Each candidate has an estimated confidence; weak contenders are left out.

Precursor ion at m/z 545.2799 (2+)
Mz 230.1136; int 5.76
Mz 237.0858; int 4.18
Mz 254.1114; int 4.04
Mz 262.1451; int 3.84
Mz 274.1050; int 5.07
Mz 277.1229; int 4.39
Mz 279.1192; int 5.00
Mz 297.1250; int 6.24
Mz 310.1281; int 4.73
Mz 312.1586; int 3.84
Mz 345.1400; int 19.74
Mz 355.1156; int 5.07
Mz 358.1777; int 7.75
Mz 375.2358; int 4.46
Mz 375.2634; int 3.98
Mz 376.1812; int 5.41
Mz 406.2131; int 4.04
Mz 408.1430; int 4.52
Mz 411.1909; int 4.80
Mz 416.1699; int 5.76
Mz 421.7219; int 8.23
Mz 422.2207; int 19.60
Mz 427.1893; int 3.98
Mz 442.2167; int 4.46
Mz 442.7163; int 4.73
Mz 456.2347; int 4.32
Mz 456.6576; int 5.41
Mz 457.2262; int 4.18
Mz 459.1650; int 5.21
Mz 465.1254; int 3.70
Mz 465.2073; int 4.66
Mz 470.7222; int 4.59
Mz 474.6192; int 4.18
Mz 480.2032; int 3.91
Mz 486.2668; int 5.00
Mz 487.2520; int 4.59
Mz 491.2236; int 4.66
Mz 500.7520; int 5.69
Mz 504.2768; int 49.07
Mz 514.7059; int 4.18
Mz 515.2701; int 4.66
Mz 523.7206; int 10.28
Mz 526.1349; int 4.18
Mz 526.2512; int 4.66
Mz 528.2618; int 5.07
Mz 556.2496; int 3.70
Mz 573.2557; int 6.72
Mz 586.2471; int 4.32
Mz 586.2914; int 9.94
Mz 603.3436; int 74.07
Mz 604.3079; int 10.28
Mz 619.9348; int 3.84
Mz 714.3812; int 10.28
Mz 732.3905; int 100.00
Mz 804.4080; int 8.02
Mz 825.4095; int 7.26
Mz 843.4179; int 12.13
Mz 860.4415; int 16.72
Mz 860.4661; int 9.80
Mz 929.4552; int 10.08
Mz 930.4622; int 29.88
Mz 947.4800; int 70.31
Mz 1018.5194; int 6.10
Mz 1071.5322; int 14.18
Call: AASQEVELSR - 0.99
Modifications: none | Elemental formula: C44H76N14O18 | Calculated mass: 1088.5462 Da | Mass error: -0.9 ppm | Backbone bonds with an ion: 7 of 9 | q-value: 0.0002 | Protein match: TonB accessory protein exbB (exbB, A0A0H3CAE9) | Organism: Caulobacter vibrioides | Cleavage: one end was not made by the enzyme | Residues whose order the peaks leave open: L8-R10
Fragment annotation: 375.24 is y3 +LSR | 504.28 is y4 +E | 603.34 is y5 +V | 732.39 is y6 +E | 860.44 is y7 +Q | 947.48 is y8 +S | 1018.52 is y9 +A | 230.11 is b3 +AAS | 358.18 is b4 +Q | 586.29 is b6 +EV | 486.27 is y4-18 | 487.25 is y4-17 | 714.38 is y6-18 | 843.42 is y7-17 | 421.72 is y7-18^2+ | 422.22 is y7-17^2+ | 930.46 is y8-17 | 500.75 is y9-18^2+ | 345.14 is int SQE

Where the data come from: Sample source (organism): Caulobacter vibrioides NA1000. Sample conditions: strain: NA1000; medium: PYE. Digestion was done with trypsin. Instrument used: timsTOF Pro.